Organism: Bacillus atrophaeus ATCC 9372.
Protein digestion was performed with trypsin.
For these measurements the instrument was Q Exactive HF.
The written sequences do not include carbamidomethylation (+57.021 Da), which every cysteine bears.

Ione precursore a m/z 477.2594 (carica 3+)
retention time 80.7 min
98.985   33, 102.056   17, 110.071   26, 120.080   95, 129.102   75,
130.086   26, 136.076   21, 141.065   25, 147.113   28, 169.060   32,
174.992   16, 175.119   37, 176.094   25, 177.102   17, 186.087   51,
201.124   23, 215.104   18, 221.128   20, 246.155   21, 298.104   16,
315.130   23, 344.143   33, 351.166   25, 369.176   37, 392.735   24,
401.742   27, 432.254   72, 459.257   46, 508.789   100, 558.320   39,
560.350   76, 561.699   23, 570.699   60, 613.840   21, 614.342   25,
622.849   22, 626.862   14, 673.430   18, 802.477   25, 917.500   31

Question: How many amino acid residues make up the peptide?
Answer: 13 residues long.

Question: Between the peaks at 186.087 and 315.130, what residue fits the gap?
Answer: The residue matching the gap of 129.043 is glutamate (E), residue mass 129.043.

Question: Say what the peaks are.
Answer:
y(1)	175.119
y(4)	432.254
y(5)	560.350
y(6)	673.430
y(7)	802.477
y(7)(2+)	401.742
y(8)	917.500
y(8)(2+)	459.257
y(9)(2+)	508.789
y(10)(2+)	558.320
y(11)(2+)	622.849
b(2)	186.087
b(3)	315.130
y(7)-H2O(2+)	392.735
y(11)-H2O(2+)	613.840
b(2)-NH3	169.060
b(3)-NH3	298.104
int SL	201.124
int VD	215.104
int VDE	344.143
imm. E	102.056
y(11)-H2O(2+) 13C	614.342

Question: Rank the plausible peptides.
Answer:
1. ANEVVDEIKSLGR (confidence 99%)

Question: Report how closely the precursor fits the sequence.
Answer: Theoretical m/z 477.2597; mass error -0.6 ppm.

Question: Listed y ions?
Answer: y1, y4, y5, y6, y7, y8, y9, y10 and y11.

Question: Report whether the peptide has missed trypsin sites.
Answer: 1, located after K9.